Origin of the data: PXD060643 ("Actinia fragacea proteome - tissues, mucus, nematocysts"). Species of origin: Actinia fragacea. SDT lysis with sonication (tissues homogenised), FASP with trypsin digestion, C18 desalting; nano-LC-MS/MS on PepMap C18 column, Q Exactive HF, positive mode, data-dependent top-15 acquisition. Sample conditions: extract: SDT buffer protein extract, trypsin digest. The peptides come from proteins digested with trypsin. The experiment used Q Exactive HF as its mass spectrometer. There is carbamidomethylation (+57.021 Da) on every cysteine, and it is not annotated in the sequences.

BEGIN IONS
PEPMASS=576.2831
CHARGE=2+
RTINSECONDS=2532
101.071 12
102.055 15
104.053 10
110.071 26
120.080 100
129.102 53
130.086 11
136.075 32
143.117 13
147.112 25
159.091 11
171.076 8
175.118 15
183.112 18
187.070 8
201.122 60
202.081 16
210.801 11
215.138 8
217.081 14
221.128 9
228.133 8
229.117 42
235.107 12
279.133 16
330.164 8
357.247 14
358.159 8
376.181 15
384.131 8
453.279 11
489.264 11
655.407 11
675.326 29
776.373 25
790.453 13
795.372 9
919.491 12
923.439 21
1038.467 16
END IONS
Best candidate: LDFTGELNDK, 99%
Modified residues: none
Calculated mass: 1150.5506 Da
Share of listed intensity explained: 58%
Backbone bonds with an ion: 7 of 9
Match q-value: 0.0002
Neutral mass: 1150.552 Da
What each peak is: y1 +K = 147.112; y4 +LND = 489.264; y6 +GE = 675.326; y8 +FT = 923.439; y9 +D = 1038.467; b2 +LD = 229.117; b3 +F = 376.181; b7 = 776.373; y1-H2O = 129.102; y1-NH3 = 130.086; a2 = 201.122; int(GE) = 187.070; int(LN) = 228.133; immonium E = 102.055; immonium F = 120.080